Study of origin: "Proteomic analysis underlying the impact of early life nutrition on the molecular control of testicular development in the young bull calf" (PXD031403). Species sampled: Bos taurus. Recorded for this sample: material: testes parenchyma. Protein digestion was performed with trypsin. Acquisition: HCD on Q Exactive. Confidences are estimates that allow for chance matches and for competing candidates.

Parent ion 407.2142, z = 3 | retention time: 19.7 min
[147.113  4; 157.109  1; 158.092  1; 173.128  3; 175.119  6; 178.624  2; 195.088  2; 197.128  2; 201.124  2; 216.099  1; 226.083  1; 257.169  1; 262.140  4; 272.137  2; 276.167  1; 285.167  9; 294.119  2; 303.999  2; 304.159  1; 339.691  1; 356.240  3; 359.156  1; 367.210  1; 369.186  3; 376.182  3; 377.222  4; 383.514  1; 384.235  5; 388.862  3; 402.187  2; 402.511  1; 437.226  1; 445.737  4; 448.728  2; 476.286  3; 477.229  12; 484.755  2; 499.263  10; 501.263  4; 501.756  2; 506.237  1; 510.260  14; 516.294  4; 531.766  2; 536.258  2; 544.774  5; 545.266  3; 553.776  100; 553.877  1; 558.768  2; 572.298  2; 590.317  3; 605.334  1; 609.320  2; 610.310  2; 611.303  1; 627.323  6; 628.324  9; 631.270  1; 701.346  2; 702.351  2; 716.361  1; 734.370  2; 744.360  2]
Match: ISEREEVTTR
ID confidence: high
Elemental formula: C49H86N16O20
Monoisotopic mass: 1218.6204 Da
Precursor error: +0.3 ppm
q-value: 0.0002
From protein: Lamin-B2 (LMNB2, F1MJI7)
Species: Bos taurus
Peak identities: [(553.78, "y9++"), (510.26, "y8++"), (175.12, "y1"), (544.77, "y9-H2O++"), (445.74, "y7++"), (476.29, "y4"), (545.27, "y9-NH3++"), (173.13, "a2"), (744.36, "b6"), (201.12, "b2"), (734.37, "y6"), (157.11, "y1-H2O"), (158.09, "y1-NH3"), (276.17, "y2"), (716.36, "y6-H2O"), (437.23, "y7-NH3++")]
Probably mixed in: RQVDQLTNDK, 3+, precursor 406.21. Ions: y1 147.11, y2 262.14, b2 285.17, y3 376.18, b3 384.24, y4 477.23, b4 499.26, y5 590.32, b5 627.32